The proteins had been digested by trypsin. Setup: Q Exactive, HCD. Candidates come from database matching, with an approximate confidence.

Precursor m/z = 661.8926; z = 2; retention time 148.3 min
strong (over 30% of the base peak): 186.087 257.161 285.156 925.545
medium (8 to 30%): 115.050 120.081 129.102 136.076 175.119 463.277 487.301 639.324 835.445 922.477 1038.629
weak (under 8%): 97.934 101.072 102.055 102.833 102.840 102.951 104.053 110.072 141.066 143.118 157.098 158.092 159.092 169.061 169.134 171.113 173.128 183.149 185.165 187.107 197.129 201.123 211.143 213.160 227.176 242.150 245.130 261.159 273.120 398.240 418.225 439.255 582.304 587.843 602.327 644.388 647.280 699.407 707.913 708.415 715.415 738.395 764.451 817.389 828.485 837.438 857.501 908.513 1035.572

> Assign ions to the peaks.
- 175.119: y1 +R
- 487.301: y4 +LAQ
- 602.327: y5 +D
- 715.415: y6 +L
- 925.545: y8 +PL
- 463.277: y8++
- 1038.629: y9 +I
- 115.050: b1 +[+43.0058]-A
- 186.087: b2 +A
- 285.156: b3 +V
- 398.240: b4 +I
- 908.513: y8-NH3
- 158.092: a2
- 257.161: a3
- 143.118: internal AV-CO
- 171.113: internal AV
- 183.149: internal IP-CO
- 185.165: internal VI-CO
- 211.143: internal IP
- 213.160: internal VI
- 227.176: internal LL
- 439.255: internal PLLD
- 101.072: immonium Q

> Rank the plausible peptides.
[+43.0058]-AAVIPLLDLAQR, 0.85; else other, 0.15

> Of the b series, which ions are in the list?
b1, b2, b3 and b4.

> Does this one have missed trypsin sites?
Missed sites: 0.

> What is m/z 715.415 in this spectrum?
m/z 715.415 is identified as y6, representing the last 6 residues (LDLAQR), charge 1+.